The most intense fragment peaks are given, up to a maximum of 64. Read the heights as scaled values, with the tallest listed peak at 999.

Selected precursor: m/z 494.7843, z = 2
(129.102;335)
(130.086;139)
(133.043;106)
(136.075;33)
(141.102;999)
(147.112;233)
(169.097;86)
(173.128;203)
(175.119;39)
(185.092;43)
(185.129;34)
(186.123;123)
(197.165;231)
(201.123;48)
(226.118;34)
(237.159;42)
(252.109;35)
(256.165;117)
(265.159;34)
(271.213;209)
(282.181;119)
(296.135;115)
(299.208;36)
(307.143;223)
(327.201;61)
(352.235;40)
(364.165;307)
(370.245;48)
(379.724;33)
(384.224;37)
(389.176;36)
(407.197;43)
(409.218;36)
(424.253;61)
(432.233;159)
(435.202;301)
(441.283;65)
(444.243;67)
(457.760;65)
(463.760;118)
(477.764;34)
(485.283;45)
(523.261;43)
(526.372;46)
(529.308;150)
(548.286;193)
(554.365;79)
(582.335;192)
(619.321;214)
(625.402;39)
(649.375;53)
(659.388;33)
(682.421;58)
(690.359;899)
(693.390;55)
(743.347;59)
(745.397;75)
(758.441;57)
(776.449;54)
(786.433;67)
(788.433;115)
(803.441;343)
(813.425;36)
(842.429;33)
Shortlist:
* K[Carbamidomethyl]IAALAGC[Carbamidomethyl]K - fair
* [Carbamidomethyl]-KIAALAGC[Carbamidomethyl]K - speculative
The fragments leave the site open.
Protein: Liver carboxylesterase 1 (Ces1, Q8VCC2) | Protein positions: 266-274 | Taxon: Mus musculus
Assignments for the first candidate: 147.11 [y1 +K], 307.14 [y2 +C[Carbamidomethyl]], 364.17 [y3 +G], 435.20 [y4 +A], 548.29 [y5 +L], 619.32 [y6 +A], 690.36 [y7 +A], 803.44 [y8 +I], 299.21 [b2 +K[Carbamidomethyl]I], 370.25 [b3 +A], 441.28 [b4 +A], 554.37 [b5 +L], 625.40 [b6 +A], 682.42 [b7 +G], 129.10 [y1-H2O], 130.09 [y1-NH3], 282.18 [b2-NH3], 352.24 [b3-H2O], 424.25 [b4-NH3], 271.21 [a2], 526.37 [a5], 185.13 [internal IA], 256.17 [internal IAA], 327.20 [internal AALA], 133.04 [immonium C(cam)]

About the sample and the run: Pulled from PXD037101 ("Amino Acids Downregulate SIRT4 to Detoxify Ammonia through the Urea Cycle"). Source species: Mus musculus. Recorded for this sample: material: liver; extract: carbamyl-lysine peptide immunoenrichment. Digestion was done with trypsin. Instrument: Orbitrap Fusion Lumos, HCD.